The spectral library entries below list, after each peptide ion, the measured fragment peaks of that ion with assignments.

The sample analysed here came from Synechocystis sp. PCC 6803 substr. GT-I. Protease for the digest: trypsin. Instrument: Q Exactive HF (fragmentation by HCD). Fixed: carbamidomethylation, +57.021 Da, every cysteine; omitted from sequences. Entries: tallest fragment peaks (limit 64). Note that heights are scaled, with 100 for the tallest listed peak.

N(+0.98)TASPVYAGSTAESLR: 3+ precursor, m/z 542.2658
Mz: 1054.516; relInt: 49; annotation: y10
Mz: 1036.504; relInt: 17; annotation: y10-H2O
Mz: 1018.498; relInt: 12
Mz: 891.453; relInt: 47; annotation: y9
Mz: 873.442; relInt: 14; annotation: y9-H2O
Mz: 855.436; relInt: 11
Mz: 833.374; relInt: 26
Mz: 820.417; relInt: 100; annotation: y8
Mz: 802.404; relInt: 13; annotation: y8-H2O
Mz: 784.394; relInt: 11
Mz: 763.395; relInt: 28; annotation: y7
Mz: 734.335; relInt: 13; annotation: b7
Mz: 727.376; relInt: 10
Mz: 676.362; relInt: 35; annotation: y6
Mz: 575.316; relInt: 69; annotation: y5
Mz: 571.273; relInt: 22; annotation: b6
Mz: 560.279; relInt: 13
Mz: 553.262; relInt: 12; annotation: b6-H2O
Mz: 525.268; relInt: 27
Mz: 524.282; relInt: 9
Mz: 504.278; relInt: 48; annotation: y4
Mz: 497.273; relInt: 9
Mz: 471.219; relInt: 9
Mz: 468.245; relInt: 46
Mz: 454.193; relInt: 12; annotation: b5-H2O
Mz: 443.225; relInt: 10
Mz: 440.250; relInt: 11
Mz: 431.233; relInt: 12
Mz: 426.198; relInt: 32
Mz: 375.235; relInt: 33; annotation: y3
Mz: 375.151; relInt: 19; annotation: b4
Mz: 369.177; relInt: 23
Mz: 360.191; relInt: 24; annotation: PVY internal
Mz: 357.141; relInt: 9; annotation: b4-H2O
Mz: 339.203; relInt: 63
Mz: 315.130; relInt: 18
Mz: 311.208; relInt: 16
Mz: 288.119; relInt: 15; annotation: b3
Mz: 285.155; relInt: 9
Mz: 284.160; relInt: 13; annotation: SPV internal
Mz: 270.109; relInt: 41; annotation: b3-H2O
Mz: 258.109; relInt: 20
Mz: 240.134; relInt: 26
Mz: 235.107; relInt: 10; annotation: YA internal
Mz: 217.082; relInt: 43; annotation: b2
Mz: 211.144; relInt: 32
Mz: 207.113; relInt: 10; annotation: YA-CO internal
Mz: 199.072; relInt: 49; annotation: b2-H2O
Mz: 197.129; relInt: 42; annotation: PV internal
Mz: 193.097; relInt: 9
Mz: 189.087; relInt: 56; annotation: a2
Mz: 186.087; relInt: 11
Mz: 185.093; relInt: 9; annotation: SP internal
Mz: 175.119; relInt: 25; annotation: y1
Mz: 173.092; relInt: 9; annotation: TA internal
Mz: 171.077; relInt: 9
Mz: 169.134; relInt: 49; annotation: PV-CO internal
Mz: 159.077; relInt: 9; annotation: AS internal
Mz: 144.065; relInt: 31
Mz: 136.076; relInt: 93; annotation: immonium Y
Mz: 129.102; relInt: 10
Mz: 129.066; relInt: 15; annotation: AG internal
Mz: 126.128; relInt: 17
Mz: 120.081; relInt: 9
Match confidence: high, 95%

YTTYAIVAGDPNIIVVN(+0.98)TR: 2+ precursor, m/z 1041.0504
Mz: 1552.870; relInt: 6; annotation: y15
Mz: 1481.833; relInt: 13; annotation: y14
Mz: 1368.750; relInt: 33; annotation: y13
Mz: 1269.681; relInt: 37; annotation: y12
Mz: 1198.643; relInt: 37; annotation: y11
Mz: 1141.621; relInt: 7; annotation: y10
Mz: 1061.480; relInt: 4
Mz: 1036.506; relInt: 2
Mz: 1026.595; relInt: 63; annotation: y9
Mz: 990.439; relInt: 2
Mz: 903.414; relInt: 3
Mz: 812.420; relInt: 3; annotation: b7
Mz: 794.409; relInt: 4; annotation: b7-H2O
Mz: 776.400; relInt: 2
Mz: 713.350; relInt: 5; annotation: b6
Mz: 702.422; relInt: 4; annotation: y6
Mz: 699.335; relInt: 3
Mz: 695.340; relInt: 7; annotation: b6-H2O
Mz: 685.355; relInt: 3; annotation: a6
Mz: 681.314; relInt: 2
Mz: 677.329; relInt: 5
Mz: 668.331; relInt: 3
Mz: 667.342; relInt: 2
Mz: 654.312; relInt: 2
Mz: 649.356; relInt: 3
Mz: 631.345; relInt: 3
Mz: 600.266; relInt: 11; annotation: b5
Mz: 589.332; relInt: 7; annotation: y5
Mz: 582.256; relInt: 11; annotation: b5-H2O
Mz: 572.273; relInt: 4; annotation: a5
Mz: 564.245; relInt: 6
Mz: 555.244; relInt: 3
Mz: 550.288; relInt: 4
Mz: 544.266; relInt: 2
Mz: 532.277; relInt: 6
Mz: 530.297; relInt: 2
Mz: 529.229; relInt: 2; annotation: b4
Mz: 518.259; relInt: 2
Mz: 514.265; relInt: 4
Mz: 511.219; relInt: 4; annotation: b4-H2O
Mz: 501.234; relInt: 2; annotation: a4
Mz: 490.262; relInt: 7; annotation: y4
Mz: 449.239; relInt: 4; annotation: TYAI internal
Mz: 437.203; relInt: 10; annotation: TTYA internal
Mz: 431.228; relInt: 4
Mz: 424.219; relInt: 2
Mz: 419.192; relInt: 8
Mz: 401.181; relInt: 3
Mz: 391.193; relInt: 15; annotation: y3
Mz: 366.166; relInt: 4; annotation: b3
Mz: 348.192; relInt: 5; annotation: YAI internal
Mz: 348.155; relInt: 12; annotation: b3-H2O
Mz: 336.155; relInt: 10; annotation: TYA internal
Mz: 330.145; relInt: 5
Mz: 318.145; relInt: 4; annotation: TYA-H2O internal
Mz: 284.197; relInt: 2; annotation: AIV internal
Mz: 277.085; relInt: 2
Mz: 276.167; relInt: 100; annotation: y2
Mz: 265.118; relInt: 7; annotation: b2
Mz: 259.075; relInt: 3
Mz: 247.108; relInt: 4; annotation: b2-H2O
Mz: 237.123; relInt: 4; annotation: a2
Mz: 235.108; relInt: 4; annotation: YA internal
Mz: 175.119; relInt: 5; annotation: y1
Match confidence: very high, 99%

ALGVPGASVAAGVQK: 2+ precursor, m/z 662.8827
Mz: 1216.629; relInt: 2
Mz: 1140.635; relInt: 3; annotation: y13
Mz: 1094.537; relInt: 3
Mz: 1027.452; relInt: 2
Mz: 991.520; relInt: 3
Mz: 984.548; relInt: 100; annotation: y11
Mz: 979.510; relInt: 4
Mz: 966.542; relInt: 3; annotation: y11-H2O
Mz: 922.490; relInt: 3
Mz: 892.447; relInt: 9
Mz: 887.495; relInt: 9; annotation: y10
Mz: 838.443; relInt: 4
Mz: 830.474; relInt: 4; annotation: y9
Mz: 821.441; relInt: 9
Mz: 805.417; relInt: 4
Mz: 759.436; relInt: 7; annotation: y8
Mz: 718.386; relInt: 3
Mz: 710.383; relInt: 7
Mz: 672.403; relInt: 3; annotation: y7
Mz: 672.302; relInt: 2
Mz: 658.382; relInt: 6
Mz: 657.345; relInt: 11
Mz: 617.337; relInt: 4
Mz: 611.316; relInt: 3
Mz: 573.336; relInt: 13; annotation: y6
Mz: 571.346; relInt: 7
Mz: 560.277; relInt: 2
Mz: 554.294; relInt: 3
Mz: 546.299; relInt: 5
Mz: 502.298; relInt: 8; annotation: y5
Mz: 492.777; relInt: 40; annotation: y11++
Mz: 486.147; relInt: 3
Mz: 483.256; relInt: 3; annotation: PGASVA internal
Mz: 444.155; relInt: 3
Mz: 431.261; relInt: 7; annotation: y4
Mz: 412.219; relInt: 3; annotation: PGASV internal
Mz: 394.209; relInt: 3
Mz: 373.118; relInt: 3
Mz: 346.088; relInt: 4
Mz: 341.218; relInt: 11; annotation: b4
Mz: 323.172; relInt: 6
Mz: 313.223; relInt: 43; annotation: a4
Mz: 313.151; relInt: 3; annotation: PGAS internal
Mz: 303.177; relInt: 4
Mz: 295.213; relInt: 3
Mz: 275.171; relInt: 2; annotation: y2
Mz: 258.145; relInt: 2; annotation: y2-NH3
Mz: 242.150; relInt: 68; annotation: b3
Mz: 239.175; relInt: 2
Mz: 231.061; relInt: 7
Mz: 226.119; relInt: 9; annotation: PGA internal
Mz: 217.136; relInt: 3
Mz: 209.663; relInt: 2
Mz: 185.129; relInt: 28; annotation: b2
Mz: 185.056; relInt: 5
Mz: 183.149; relInt: 3
Mz: 175.119; relInt: 5
Mz: 157.134; relInt: 17; annotation: a2
Mz: 155.082; relInt: 5; annotation: PG internal
Mz: 147.113; relInt: 5; annotation: y1
Mz: 136.076; relInt: 3
Mz: 133.043; relInt: 3
Mz: 129.102; relInt: 28; annotation: y1-H2O
Mz: 120.081; relInt: 5
Match confidence: very high, 99%

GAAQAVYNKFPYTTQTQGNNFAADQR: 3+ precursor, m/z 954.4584
Mz: 1811.831; relInt: 26; annotation: y16
Mz: 1794.808; relInt: 10; annotation: y16-NH3
Mz: 1551.715; relInt: 11; annotation: y14
Mz: 1450.666; relInt: 17; annotation: y13
Mz: 1411.705; relInt: 7; annotation: b13
Mz: 1408.682; relInt: 7
Mz: 1349.621; relInt: 19; annotation: y12
Mz: 1332.596; relInt: 9; annotation: y12-NH3
Mz: 1310.653; relInt: 14; annotation: b12
Mz: 1280.623; relInt: 13
Mz: 1267.610; relInt: 12; annotation: y22++
Mz: 1259.095; relInt: 7; annotation: y22-NH3++
Mz: 1232.089; relInt: 10; annotation: y21++
Mz: 1221.561; relInt: 63; annotation: y11
Mz: 1204.538; relInt: 8; annotation: y11-NH3
Mz: 1182.555; relInt: 16; annotation: y20++
Mz: 1179.579; relInt: 10
Mz: 1174.044; relInt: 9; annotation: y20-NH3++
Mz: 1120.513; relInt: 42; annotation: y10
Mz: 1103.488; relInt: 18; annotation: y10-NH3
Mz: 1101.526; relInt: 9
Mz: 1050.537; relInt: 53; annotation: b10
Mz: 1033.516; relInt: 11; annotation: b10-NH3
Mz: 1032.522; relInt: 8; annotation: b10-H2O
Mz: 1016.511; relInt: 12
Mz: 992.455; relInt: 97; annotation: y9
Mz: 980.454; relInt: 11
Mz: 975.427; relInt: 10; annotation: y9-NH3
Mz: 935.434; relInt: 20; annotation: y8
Mz: 906.418; relInt: 10; annotation: y16++
Mz: 903.426; relInt: 11
Mz: 821.390; relInt: 21; annotation: y7
Mz: 723.383; relInt: 10
Mz: 707.347; relInt: 25; annotation: y6
Mz: 690.317; relInt: 11; annotation: y6-NH3
Mz: 661.331; relInt: 7; annotation: b7
Mz: 652.345; relInt: 9
Mz: 560.279; relInt: 34; annotation: y5
Mz: 553.277; relInt: 11; annotation: YNKF internal
Mz: 498.268; relInt: 24; annotation: b6
Mz: 489.241; relInt: 28; annotation: y4
Mz: 481.241; relInt: 10; annotation: b6-NH3
Mz: 470.271; relInt: 8; annotation: a6
Mz: 453.245; relInt: 7
Mz: 418.204; relInt: 20; annotation: y3
Mz: 410.204; relInt: 13
Mz: 406.208; relInt: 7; annotation: YNK internal
Mz: 399.199; relInt: 25; annotation: b5
Mz: 382.172; relInt: 13; annotation: b5-NH3
Mz: 370.208; relInt: 8; annotation: AQAV internal
Mz: 362.171; relInt: 6; annotation: PYT internal
Mz: 354.177; relInt: 8; annotation: y6++
Mz: 344.161; relInt: 7; annotation: PYT-H2O internal
Mz: 328.161; relInt: 13; annotation: b4
Mz: 311.135; relInt: 17; annotation: b4-NH3
Mz: 303.177; relInt: 100; annotation: y2
Mz: 299.171; relInt: 7; annotation: QAV internal
Mz: 271.140; relInt: 19; annotation: AAQ internal
Mz: 243.145; relInt: 7; annotation: NK internal
Mz: 233.128; relInt: 7
Mz: 230.113; relInt: 11; annotation: TQ internal
Mz: 226.119; relInt: 6
Mz: 217.129; relInt: 10
Mz: 200.103; relInt: 43; annotation: b3
Match confidence: very high, 99%